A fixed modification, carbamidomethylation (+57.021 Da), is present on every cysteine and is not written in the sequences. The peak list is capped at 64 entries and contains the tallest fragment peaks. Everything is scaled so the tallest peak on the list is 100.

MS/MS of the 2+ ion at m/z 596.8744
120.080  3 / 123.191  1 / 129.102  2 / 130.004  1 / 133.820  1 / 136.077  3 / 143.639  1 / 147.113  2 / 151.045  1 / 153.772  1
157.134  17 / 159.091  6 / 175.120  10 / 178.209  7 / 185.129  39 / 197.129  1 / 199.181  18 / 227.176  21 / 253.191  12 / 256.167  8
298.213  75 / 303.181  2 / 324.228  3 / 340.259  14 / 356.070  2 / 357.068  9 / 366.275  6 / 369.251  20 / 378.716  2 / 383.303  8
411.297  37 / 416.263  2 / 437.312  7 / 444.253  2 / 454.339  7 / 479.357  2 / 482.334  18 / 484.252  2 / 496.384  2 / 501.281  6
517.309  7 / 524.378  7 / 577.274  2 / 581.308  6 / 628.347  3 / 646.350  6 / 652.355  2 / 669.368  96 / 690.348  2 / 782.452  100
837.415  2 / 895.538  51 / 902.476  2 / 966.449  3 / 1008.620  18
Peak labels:
m/z 782.45: y8
m/z 669.37: y7
m/z 298.21: b3
m/z 895.54: y9
m/z 185.13: b2
m/z 411.30: b4
m/z 227.18: int LL
m/z 1008.62: y10
m/z 199.18: int LL-CO
m/z 157.13: a2
m/z 340.26: int LLL
m/z 175.12: y1
m/z 383.30: a4
m/z 524.38: b5
m/z 581.31: y6-NH3
m/z 501.28: y5
m/z 484.25: y5-NH3
m/z 496.38: a5
m/z 444.25: y4
Leading candidate: ALLLLAPGPTAR 0.99
Modifications: none
Elemental formula: C55H97N15O14
Calculated mass: 1191.7339 Da
Error: +0.3 ppm
Bonds covered: 7 of 11
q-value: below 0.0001
Residues whose order the peaks leave open: A1-L2, A6-P7, P9-A11

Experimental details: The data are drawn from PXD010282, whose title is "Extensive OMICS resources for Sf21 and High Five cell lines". Organisms in this study: Spodoptera frugiperda and Trichoplusia ni. Conditions of this sample: strain: High Five; material: cells; extract: tryptic peptides, high pH reversed-phase prefractionated; method: MaxQuant Andromeda peak list, HCD FTMS. Digestion was done with trypsin. These are deconvoluted peaks, so an ion of higher charge, the precursor included, can appear at its 1+ m/z.